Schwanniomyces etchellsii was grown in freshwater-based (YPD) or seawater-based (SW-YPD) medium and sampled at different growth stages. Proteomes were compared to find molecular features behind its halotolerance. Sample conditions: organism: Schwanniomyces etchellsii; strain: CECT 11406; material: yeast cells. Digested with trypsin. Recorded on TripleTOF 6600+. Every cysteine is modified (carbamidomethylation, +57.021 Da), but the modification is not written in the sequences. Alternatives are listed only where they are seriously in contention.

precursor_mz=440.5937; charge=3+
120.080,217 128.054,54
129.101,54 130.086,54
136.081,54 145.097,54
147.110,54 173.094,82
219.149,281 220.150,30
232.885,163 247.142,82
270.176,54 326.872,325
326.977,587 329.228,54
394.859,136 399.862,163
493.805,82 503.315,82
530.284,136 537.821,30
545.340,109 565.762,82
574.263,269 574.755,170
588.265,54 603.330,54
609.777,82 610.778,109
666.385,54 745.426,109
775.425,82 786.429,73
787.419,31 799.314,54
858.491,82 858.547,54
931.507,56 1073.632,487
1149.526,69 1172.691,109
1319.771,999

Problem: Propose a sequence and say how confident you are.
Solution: FVSKLAEEKIR
Chance of being right: 99%

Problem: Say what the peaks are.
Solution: [(120.080, "imm. F"), (219.149, "a2"), (220.150, "a2 isotope"), (247.142, "b2"), (493.805, "y8^2+"), (545.340, "y4"), (745.426, "y6"), (775.425, "b7"), (858.491, "y7"), (1073.632, "y9"), (1172.691, "y10"), (1319.771, "prec")]